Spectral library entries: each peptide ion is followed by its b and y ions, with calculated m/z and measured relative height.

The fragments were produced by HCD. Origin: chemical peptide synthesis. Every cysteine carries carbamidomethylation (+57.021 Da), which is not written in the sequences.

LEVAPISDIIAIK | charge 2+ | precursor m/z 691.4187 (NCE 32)
147.113 Th / 3 (y1)
243.134 Th / 100 (b2)
260.197 Th / 2 (y2)
331.234 Th / 5 (y3)
342.202 Th / 43 (b3)
413.239 Th / 5 (b4)
444.318 Th / 7 (y4)
485.303 Th / 33 (y9^2)
510.292 Th / 1 (b5)
520.821 Th / 4 (y10^2)
557.402 Th / 5 (y5)
623.376 Th / 1 (b6)
672.429 Th / 2 (y6)
710.408 Th / 17 (b7)
759.461 Th / 15 (y7)
825.435 Th / 1 (b8)
872.545 Th / 5 (y8)
938.519 Th / 1 (b9)
969.598 Th / 60 (y9)
1040.635 Th / 18 (y10)
1122.641 Th / 1 (b11)
1139.703 Th / 12 (y11)
1268.746 Th / 1 (y12)

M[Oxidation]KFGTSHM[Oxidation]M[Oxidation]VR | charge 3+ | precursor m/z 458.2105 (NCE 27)
175.119 Th / 13 (y1)
274.187 Th / 4 (y2)
276.138 Th / 17 (b2)
353.162 Th / 11 (y5^2)
396.678 Th / 16 (y6^2)
403.187 Th / 12 (b7^2)
421.223 Th / 6 (y3)
423.206 Th / 45 (b3)
447.202 Th / 9 (y7^2)
475.713 Th / 27 (y8^2)
476.704 Th / 6 (b8^2)
549.247 Th / 100 (y9^2)
568.258 Th / 17 (y4)
581.275 Th / 15 (b5)
613.294 Th / 16 (y10^2)
668.307 Th / 4 (b6)
705.317 Th / 4 (y5)
792.349 Th / 16 (y6)

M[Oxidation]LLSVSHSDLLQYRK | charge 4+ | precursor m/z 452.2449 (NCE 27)
147.113 Th / 22 (y1)
261.127 Th / 23 (b2)
354.214 Th / 9 (y5^2)
374.211 Th / 16 (b3)
387.212 Th / 15 (y9^3)
410.756 Th / 17 (y6^2)
416.223 Th / 38 (y10^3)
449.246 Th / 27 (y11^3)
466.277 Th / 52 (y3)
468.269 Th / 9 (y7^2)
478.256 Th / 78 (y12^3)
493.734 Th / 8 (b9^2)
511.785 Th / 46 (y8^2)
515.951 Th / 76 (y13^3)
553.646 Th / 6 (y14^3)
580.315 Th / 43 (y9^2)
594.336 Th / 93 (y4)
623.831 Th / 78 (y10^2)
673.365 Th / 26 (y11^2)
707.420 Th / 19 (y5)
716.881 Th / 100 (y12^2)
773.423 Th / 7 (y13^2)
820.504 Th / 7 (y6)
1022.563 Th / 16 (y8)

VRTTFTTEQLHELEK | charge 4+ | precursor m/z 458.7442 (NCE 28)
147.113 Th / 22 (y1)
229.640 Th / 2 (b4^2)
256.177 Th / 4 (b2)
276.155 Th / 5 (y2)
303.174 Th / 3 (b5^2)
328.174 Th / 5 (y5^2)
353.698 Th / 10 (b6^2)
357.224 Th / 4 (b3)
376.196 Th / 5 (y9^3)
384.716 Th / 2 (y6^2)
389.239 Th / 8 (y3)
409.879 Th / 4 (y10^3)
448.745 Th / 8 (y7^2)
458.272 Th / 100 (b4)
513.267 Th / 20 (y8^2)
518.282 Th / 18 (y4)
563.791 Th / 77 (y9^2)
589.314 Th / 3 (b10^2)
605.341 Th / 48 (b5)
614.314 Th / 60 (y10^2)
655.341 Th / 22 (y5)
687.849 Th / 2 (y11^2)
706.388 Th / 6 (b6)
768.425 Th / 14 (y6)
896.484 Th / 11 (y7)
1025.526 Th / 6 (y8)